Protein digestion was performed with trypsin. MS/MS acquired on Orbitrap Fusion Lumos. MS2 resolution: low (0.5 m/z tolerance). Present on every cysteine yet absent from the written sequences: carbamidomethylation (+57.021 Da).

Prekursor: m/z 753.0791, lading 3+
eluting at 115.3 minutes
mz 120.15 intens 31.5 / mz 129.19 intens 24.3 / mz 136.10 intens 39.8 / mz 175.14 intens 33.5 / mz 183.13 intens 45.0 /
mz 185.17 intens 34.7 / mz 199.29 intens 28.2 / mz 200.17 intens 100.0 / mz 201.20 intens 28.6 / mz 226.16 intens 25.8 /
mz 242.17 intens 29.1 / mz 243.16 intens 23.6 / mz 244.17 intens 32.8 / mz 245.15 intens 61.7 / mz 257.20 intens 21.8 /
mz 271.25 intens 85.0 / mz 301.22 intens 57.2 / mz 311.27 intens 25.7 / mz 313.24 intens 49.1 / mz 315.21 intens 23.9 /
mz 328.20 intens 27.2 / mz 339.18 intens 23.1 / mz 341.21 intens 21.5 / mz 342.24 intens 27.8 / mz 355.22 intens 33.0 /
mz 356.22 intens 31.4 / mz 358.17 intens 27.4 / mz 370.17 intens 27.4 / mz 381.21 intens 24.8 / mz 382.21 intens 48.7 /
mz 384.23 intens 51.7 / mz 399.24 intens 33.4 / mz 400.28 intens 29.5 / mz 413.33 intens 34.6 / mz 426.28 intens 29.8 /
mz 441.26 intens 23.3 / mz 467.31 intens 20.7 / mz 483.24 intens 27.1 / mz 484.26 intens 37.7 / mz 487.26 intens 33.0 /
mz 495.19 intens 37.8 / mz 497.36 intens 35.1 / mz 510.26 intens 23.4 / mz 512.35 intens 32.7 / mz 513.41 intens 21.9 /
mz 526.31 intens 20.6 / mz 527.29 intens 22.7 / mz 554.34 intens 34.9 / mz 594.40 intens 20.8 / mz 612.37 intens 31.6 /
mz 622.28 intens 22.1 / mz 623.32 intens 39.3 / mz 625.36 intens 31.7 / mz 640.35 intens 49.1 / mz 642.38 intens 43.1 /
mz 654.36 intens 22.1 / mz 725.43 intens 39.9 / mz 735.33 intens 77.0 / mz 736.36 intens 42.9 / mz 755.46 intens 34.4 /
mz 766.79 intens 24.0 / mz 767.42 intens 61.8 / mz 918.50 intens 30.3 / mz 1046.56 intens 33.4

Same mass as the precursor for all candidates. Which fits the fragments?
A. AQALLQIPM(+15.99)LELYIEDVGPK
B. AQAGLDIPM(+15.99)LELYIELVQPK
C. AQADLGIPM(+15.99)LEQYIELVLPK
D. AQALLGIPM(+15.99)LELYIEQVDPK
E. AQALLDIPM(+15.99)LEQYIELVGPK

Best fit: E
The b and y ions that match come to 8 for A, 8 for B, 4 for C, 7 for D and 16 for E.

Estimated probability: 99%
Peak labels: 129.19 -> y(1)-H2O+; 136.10 -> Y immonium; 183.13 -> b(2)-NH3+; 200.17 -> b(2)+; 226.16 -> y(2)-H2O+; 244.17 -> y(2)+; 257.20 -> y(5)++; 271.25 -> b(3)+; 301.22 -> y(3)+; 384.23 -> b(4)+; 400.28 -> y(4)+; 497.36 -> b(5)+; 594.40 -> b(6)-H2O+; 612.37 -> b(6)+; 642.38 -> y(6)+; 725.43 -> b(7)+; 755.46 -> y(7)+; 766.79 -> y(13)++; 918.50 -> y(8)+; 1046.56 -> y(9)+